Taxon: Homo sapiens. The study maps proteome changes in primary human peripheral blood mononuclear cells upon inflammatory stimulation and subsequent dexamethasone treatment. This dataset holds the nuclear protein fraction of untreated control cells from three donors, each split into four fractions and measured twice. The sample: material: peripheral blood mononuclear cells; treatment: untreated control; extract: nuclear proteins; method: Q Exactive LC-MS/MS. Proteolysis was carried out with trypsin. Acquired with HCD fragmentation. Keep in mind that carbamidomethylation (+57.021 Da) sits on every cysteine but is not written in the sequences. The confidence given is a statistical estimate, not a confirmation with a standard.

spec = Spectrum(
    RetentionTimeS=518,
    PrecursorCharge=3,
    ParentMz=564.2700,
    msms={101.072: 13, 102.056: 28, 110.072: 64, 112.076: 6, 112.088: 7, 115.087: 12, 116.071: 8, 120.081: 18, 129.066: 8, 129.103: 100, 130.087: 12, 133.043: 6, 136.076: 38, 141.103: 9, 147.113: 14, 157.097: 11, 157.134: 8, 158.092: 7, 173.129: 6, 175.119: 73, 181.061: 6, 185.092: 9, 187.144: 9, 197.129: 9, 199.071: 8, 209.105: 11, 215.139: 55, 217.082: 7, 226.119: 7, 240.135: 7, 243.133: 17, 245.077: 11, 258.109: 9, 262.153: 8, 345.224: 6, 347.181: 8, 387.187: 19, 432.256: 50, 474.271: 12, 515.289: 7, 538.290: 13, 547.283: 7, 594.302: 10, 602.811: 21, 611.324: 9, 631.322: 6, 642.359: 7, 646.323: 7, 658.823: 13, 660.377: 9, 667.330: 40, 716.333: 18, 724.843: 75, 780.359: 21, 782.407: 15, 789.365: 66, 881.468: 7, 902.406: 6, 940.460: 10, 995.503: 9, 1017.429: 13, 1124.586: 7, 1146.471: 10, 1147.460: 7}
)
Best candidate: IEDEECVRLDKER (0.90)
Modifications: only the fixed ones; Formula: C68H115N21O27S; Theoretical neutral mass: 1689.7992 Da; Error: -6.5 ppm; Matched intensity: 49%; Cleavages seen: 8 of 12; Organism: Homo sapiens; Stretches of unproven order: C6-L9, K11-E12
Annotation: 175.119: y1, 432.256: y3, 547.283: y4, 538.290: y8^2+, 602.811: y9^2+, 667.330: y10^2+, 724.843: y11^2+, 789.365: y12^2+, 243.133: b2, 158.092: y1-17, 642.359: y5-18, 594.302: y9-17^2+, 658.823: y10-17^2+, 716.333: y11-17^2+, 780.359: y12-18^2+, 215.139: a2, 217.082: ED-28 internal, 245.077: ED internal, 102.056: immonium E, 112.088: immonium R-17, 133.043: immonium C(cam)